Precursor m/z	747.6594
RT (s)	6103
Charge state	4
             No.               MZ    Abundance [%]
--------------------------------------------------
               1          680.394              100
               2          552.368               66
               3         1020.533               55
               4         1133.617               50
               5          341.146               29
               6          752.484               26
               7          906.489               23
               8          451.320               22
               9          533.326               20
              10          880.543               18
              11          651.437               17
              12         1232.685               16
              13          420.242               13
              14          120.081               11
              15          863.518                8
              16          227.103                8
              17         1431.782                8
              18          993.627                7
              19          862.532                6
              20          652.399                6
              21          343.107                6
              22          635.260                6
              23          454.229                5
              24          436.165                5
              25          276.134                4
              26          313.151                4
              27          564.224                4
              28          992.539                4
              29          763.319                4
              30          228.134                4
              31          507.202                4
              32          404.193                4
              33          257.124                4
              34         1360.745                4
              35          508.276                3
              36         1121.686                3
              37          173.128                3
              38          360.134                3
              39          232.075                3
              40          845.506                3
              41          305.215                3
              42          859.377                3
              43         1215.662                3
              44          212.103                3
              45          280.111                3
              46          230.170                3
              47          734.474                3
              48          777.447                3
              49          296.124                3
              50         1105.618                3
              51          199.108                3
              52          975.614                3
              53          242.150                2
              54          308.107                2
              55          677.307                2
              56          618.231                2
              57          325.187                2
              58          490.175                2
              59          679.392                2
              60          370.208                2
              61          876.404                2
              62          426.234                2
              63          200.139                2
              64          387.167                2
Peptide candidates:
  [+304.2071]-N[+0.9840]LFPENLVQAC[+57.0215]FQQIQTVTK[+304.2071], 99%
Formula: C122[13C]14H217N29[15N]4O39S; Monoisotopic mass: 2986.6083 Da; Precursor error: +0.1 ppm; Intensity explained: 91%; Backbone bonds with an ion: 17 of 19; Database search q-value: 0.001; Measured neutral mass: 2986.608 Da; Order not fixed by the main ion series: C11-Q13
Labelled peaks: {"680.394": "b3+", "552.368": "y2+", "1020.533": "b6+", "1133.617": "b7+", "341.146": "int(PEN)", "752.484": "y4+", "906.489": "b5+", "451.320": "y1+", "533.326": "b2+", "880.543": "y5+", "651.437": "y3+", "1232.685": "b8+", "420.242": "b1+", "120.081": "imm(F)", "863.518": "y5-NH3+", "227.103": "int(PE)", "1431.782": "b10+", "993.627": "y6+", "862.532": "y5-H2O+", "652.399": "a3+", "454.229": "int(PENL)", "436.165": "int(C[+57.0215]FQ)", "276.134": "int(FQ)", "564.224": "int(C[+57.0215]FQQ)", "992.539": "a6+", "228.134": "int(NL)", "507.202": "int(QAC[+57.0215]F)", "404.193": "int(FQQ)", "257.124": "int(QQ)", "1360.745": "b9+", "1121.686": "y7+", "360.134": "int(QAC[+57.0215])", "232.075": "int(AC[+57.0215])", "305.215": "whole tag", "1215.662": "b8-NH3+", "280.111": "int(C[+57.0215]F-CO)", "734.474": "y4-H2O+", "777.447": "b4+", "1105.618": "a7+", "199.108": "int(PE-CO)", "975.614": "y6-H2O+", "242.150": "int(QI)", "308.107": "int(C[+57.0215]F)", "370.208": "int(QQI)", "200.139": "int(NL-CO)"}

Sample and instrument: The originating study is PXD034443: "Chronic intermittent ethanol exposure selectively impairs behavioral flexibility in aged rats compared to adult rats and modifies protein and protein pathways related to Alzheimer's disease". The sample was prepared from Rattus norvegicus. The enzyme used for digestion was trypsin. Instrument | Q Exactive HF.